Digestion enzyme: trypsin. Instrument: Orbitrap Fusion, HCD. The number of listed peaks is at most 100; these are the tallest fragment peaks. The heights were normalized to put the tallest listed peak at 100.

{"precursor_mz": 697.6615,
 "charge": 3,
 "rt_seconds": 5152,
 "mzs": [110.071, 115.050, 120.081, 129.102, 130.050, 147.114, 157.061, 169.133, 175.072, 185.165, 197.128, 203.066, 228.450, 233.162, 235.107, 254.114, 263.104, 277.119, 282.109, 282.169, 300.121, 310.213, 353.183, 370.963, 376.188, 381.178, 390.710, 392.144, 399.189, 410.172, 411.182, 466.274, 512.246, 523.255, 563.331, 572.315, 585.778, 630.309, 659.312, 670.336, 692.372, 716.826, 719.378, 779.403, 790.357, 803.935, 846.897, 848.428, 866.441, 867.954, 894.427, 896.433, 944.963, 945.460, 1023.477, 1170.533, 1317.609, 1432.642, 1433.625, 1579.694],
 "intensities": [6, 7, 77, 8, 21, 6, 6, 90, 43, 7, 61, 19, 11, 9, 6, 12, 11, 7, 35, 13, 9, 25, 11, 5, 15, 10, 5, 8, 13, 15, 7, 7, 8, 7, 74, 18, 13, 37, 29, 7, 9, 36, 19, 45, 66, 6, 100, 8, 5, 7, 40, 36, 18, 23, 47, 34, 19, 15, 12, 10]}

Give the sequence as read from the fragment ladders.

Taking the precursor at m/z 697.6615 with its charge of 3+, we get a neutral mass of 2089.963 Da.

Stepping through the y ions from the C-terminus, beginning from water plus a proton (19.018):
y1 147.114: +128.096 = K
y3 466.274: +319.160 = a gap (could be R + Y, in either order)
y4 563.331: +97.057 = P
y5 692.372: +129.041 = E
y6 779.403: +87.031 = S
y7 894.427: +115.024 = D
y8 1023.477: +129.050 = E
y9 1170.533: +147.056 = F
y10 1317.609: +147.076 = F
y11 1432.642: +115.033 = D
y12 1579.694: +147.052 = F
Delta mass, final y ion to intact peptide (MH+): 511.28 = an unresolved gap

b series from the N-terminal end, starting value H+ (1.007):
b2 203.066: +202.059 = a gap (could be A + M, or D + S, in either order)
b3 300.121: +97.055 = P
b4 399.189: +99.068 = V

b 399.189 plus y 1579.694 differs from the neutral mass plus two protons by 113.09 = L/I

That gives <202.059>PVLFDFFEDSEP<319.160>K; these steps do not settle the rest. L = Leu or Ile.

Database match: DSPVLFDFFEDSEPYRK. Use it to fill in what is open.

Gap 202.059 -> DS (202.059)
Gap 319.160 -> YR (319.164)
Its calculated mass is 2089.963 Da, and the precursor gives 2089.963.

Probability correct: 99%
Interpreted peaks: y13^2+ 846.897, PV-CO internal 169.133, Imm-F 120.081, y4 563.331, y12^2+ 790.357, PV internal 197.128, y8 1023.477, y6 779.403, a2 175.072, y7 894.427, y15^3+ 630.309, y11^2+ 716.826, y14^2+ 896.433, b3-H2O 282.109, y9 1170.533, y10^2+ 659.312, PVL internal 310.213, y15^2+ isotope 945.460, PVLFDF internal 719.378, y10 1317.609, b2 203.066, y15^2+ 944.963, LFD internal 376.188, FDF internal 410.172, y11 1432.642, b4 399.189, y9^2+ 585.778, y4^2+ 282.169, FD internal 263.104, y12 1579.694, b4-H2O 381.178, y5 692.372, b3 300.121, FED internal 392.144, y8^2+ 512.246, y1-H2O 129.102, LFDF internal 523.255, y3 466.274, FE internal 277.119, FD-CO internal 235.107, y1 147.114